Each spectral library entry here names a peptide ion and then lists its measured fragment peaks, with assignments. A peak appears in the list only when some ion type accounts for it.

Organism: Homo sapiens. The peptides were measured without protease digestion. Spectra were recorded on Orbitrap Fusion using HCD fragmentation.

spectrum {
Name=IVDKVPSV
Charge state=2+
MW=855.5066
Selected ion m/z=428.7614
# mass/charge|Int.|assignment
84.081|131|immonium K-17
86.096|999|immonium L/I
118.086|70|y1
157.097|25|internal-PS-28
185.092|67|internal-PS
185.165|342|a2
205.118|50|y2
213.160|205|b2
244.129|78|internal-DK
302.171|257|y3
343.198|126|internal-VDK
401.240|25|y4
419.753|22|prec-18^2
442.266|118|internal-VDKV
537.341|21|b5-18
555.350|50|b5
644.361|461|y6
739.435|31|b7
743.429|114|y7
}
Probability: 0.99

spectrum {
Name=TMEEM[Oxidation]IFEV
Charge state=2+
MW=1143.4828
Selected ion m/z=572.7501
# mass/charge|Int.|assignment
84.045|157|immonium E-18
86.097|614|immonium L/I
102.056|170|immonium E
118.087|388|y1
120.081|999|immonium F
205.102|125|a2
229.120|355|y2-18
233.097|88|b2
247.131|156|y2
249.126|50|internal-FE-28
277.087|53|internal-EM[Oxidation]
277.121|175|internal-FE
388.121|138|internal-EEM[Oxidation]-18
394.201|118|y3
406.132|82|internal-EEM[Oxidation]
491.186|65|b4
620.209|60|b5-18
638.222|161|b5
687.307|50|b6-64
723.312|53|a6
733.297|84|b6-18
751.308|347|b6
880.365|88|b7-18
898.376|248|b7
1009.408|67|b8-18
1027.421|345|b8
}
Probability: 0.99

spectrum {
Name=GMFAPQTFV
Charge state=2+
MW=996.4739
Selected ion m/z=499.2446
# mass/charge|Int.|assignment
84.044|44|immonium Q-17
101.071|56|immonium Q
104.053|24|immonium M
118.086|220|y1
120.081|999|immonium F
161.074|216|a2
169.097|21|internal-AP
189.069|179|b2
191.118|23|internal-FA-28
198.124|40|internal-PQ-28
219.113|28|internal-FA
221.129|67|internal-TF-28
226.119|251|internal-PQ
249.124|41|internal-TF
265.155|118|y2
309.156|166|internal-PQT-18
327.167|139|internal-PQT
336.138|293|b3
366.203|39|y3
379.180|64|a4
407.175|214|b4
474.234|31|internal-PQTF
573.304|63|y5-18
574.293|19|y5-17
591.314|597|y5
632.286|39|b6
644.341|19|y6-18
662.351|72|y6
715.323|74|b7-18
733.334|120|b7
791.408|24|y7-18
809.417|60|y7
862.392|34|b8-18
880.401|123|b8
}
Probability: 0.99